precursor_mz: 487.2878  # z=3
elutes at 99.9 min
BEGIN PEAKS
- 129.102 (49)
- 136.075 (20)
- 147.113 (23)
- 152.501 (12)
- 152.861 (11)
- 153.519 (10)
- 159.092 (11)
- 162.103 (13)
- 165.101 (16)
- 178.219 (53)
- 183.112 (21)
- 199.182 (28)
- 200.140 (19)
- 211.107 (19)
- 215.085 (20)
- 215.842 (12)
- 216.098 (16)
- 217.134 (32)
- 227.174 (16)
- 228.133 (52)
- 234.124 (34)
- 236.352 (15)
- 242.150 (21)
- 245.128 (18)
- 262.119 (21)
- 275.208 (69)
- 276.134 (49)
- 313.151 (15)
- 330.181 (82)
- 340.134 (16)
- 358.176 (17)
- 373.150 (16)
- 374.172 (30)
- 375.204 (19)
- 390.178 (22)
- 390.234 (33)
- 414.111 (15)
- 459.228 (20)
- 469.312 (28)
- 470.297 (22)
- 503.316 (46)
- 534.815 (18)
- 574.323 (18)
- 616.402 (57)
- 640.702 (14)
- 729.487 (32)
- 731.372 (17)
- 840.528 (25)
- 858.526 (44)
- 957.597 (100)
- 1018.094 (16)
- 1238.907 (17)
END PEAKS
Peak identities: y1 = 147.113 | y4 = 503.316 | y5 = 616.402 | y6 = 729.487 | b2 = 262.119 | b3 = 390.178 | b6 = 731.372 | y1-H2O = 129.102 | b3-NH3 = 373.150 | a2 = 234.124
Best hit: NFQVELLLDKLK - good, 95%
Molecular formula: C68H114N16O19
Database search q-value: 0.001
Taxon: Homo sapiens
Precursor neutral mass: 1458.842 Da
Termini: one end was not made by the enzyme
Residues whose order the peaks leave open: N1-F2, V4-L6, D9-L11

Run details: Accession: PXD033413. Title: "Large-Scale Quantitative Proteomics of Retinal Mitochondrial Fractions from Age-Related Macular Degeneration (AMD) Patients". Source organism: Homo sapiens. Sample conditions: material: retinal pigment epithelium, organelle-enriched fraction; clinical group: early AMD (Minnesota Grading System stage 2). Proteolysis was carried out with trypsin. Mass spectrometer used: Orbitrap Fusion Lumos.